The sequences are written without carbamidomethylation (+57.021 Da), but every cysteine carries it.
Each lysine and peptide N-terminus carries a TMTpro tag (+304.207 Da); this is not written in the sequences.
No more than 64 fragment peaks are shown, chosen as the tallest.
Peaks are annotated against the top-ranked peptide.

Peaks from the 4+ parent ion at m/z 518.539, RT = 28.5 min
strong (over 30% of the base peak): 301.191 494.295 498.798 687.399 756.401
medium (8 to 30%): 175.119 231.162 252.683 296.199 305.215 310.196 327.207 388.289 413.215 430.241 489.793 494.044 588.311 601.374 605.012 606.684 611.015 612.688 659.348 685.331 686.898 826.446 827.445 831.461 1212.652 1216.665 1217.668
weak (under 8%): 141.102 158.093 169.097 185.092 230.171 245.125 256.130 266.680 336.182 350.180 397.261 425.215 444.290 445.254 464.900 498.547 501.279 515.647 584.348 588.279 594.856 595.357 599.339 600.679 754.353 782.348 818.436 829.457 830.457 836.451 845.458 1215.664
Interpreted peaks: 175.119 y1, 430.241 y4, 501.279 y5, 588.311 y6, 659.348 y7, 756.401 y8, 594.856 y9²⁺, 686.898 y11²⁺, 231.162 b1²⁺, 266.680 b2²⁺, 350.180 b3²⁺, 158.093 y1-NH3, 245.125 y2-NH3, 413.215 y4-NH3, 601.374 b3-H3PO4, 301.191 b3-H3PO4²⁺, 494.044 prec-H3PO4⁴⁺, 141.102 internal PA-CO, 169.097 internal PA, 185.092 internal PS, 256.130 internal PAS, 305.215 cleaved tag, 595.357 y9²⁺ M+1, 687.399 y11²⁺ M+1
Leading candidate: RAS(ph)PSKPASAPASR
Estimated confidence: 0.99
Calculated monoisotopic mass: 2070.1232 Da; Share of listed intensity explained: 49%; Bonds covered: 10 of 13; Protein's organism: Homo sapiens; Order not fixed by the main ion series: P4-S5, P11-S13

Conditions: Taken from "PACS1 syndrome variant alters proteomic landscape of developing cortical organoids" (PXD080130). Sample origin: Homo sapiens. Sample conditions: material: cortical organoids. Cleaved with trypsin. Note that the data were acquired on Orbitrap Fusion Lumos with HCD fragmentation.